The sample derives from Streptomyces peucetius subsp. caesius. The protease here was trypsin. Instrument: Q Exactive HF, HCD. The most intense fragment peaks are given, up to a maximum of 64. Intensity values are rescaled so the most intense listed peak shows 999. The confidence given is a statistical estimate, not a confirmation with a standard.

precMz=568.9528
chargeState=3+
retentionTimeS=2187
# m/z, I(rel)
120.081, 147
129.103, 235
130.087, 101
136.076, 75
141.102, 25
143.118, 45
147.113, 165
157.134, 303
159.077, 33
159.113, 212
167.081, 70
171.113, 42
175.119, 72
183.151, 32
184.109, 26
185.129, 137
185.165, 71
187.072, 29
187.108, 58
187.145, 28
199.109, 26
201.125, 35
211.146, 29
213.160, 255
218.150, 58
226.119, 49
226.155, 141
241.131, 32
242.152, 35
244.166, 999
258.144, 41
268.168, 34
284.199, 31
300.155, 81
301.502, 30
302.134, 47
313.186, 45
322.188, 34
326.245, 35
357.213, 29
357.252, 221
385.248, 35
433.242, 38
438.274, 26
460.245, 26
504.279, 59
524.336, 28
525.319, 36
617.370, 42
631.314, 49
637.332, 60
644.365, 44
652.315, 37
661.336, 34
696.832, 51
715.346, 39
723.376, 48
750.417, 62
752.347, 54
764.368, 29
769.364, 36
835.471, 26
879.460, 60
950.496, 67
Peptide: ALQMGTSHELGTNFAK
Estimated probability: 99%
Close rivals: none
Theoretical neutral mass: 1703.8301 Da | Intensity explained: 32% | Bonds covered: 8 of 15 | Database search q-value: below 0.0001 | Measured neutral mass: 1703.837 Da | Order not fixed by the main ion series: A1-L2, G5-H8, G11-F14
Marked peaks:
120.08: imm(F)
129.10: y1-H2O+
130.09: y1-NH3+
147.11: y1+
157.13: a2+
185.13: b2+
201.13: y2-NH3+
218.15: y2+
300.16: internal-ELG
313.19: b3+
631.31: y12++
637.33: y6+
696.83: y13++
750.42: y7+
752.35: y14-NH3++
879.46: y8+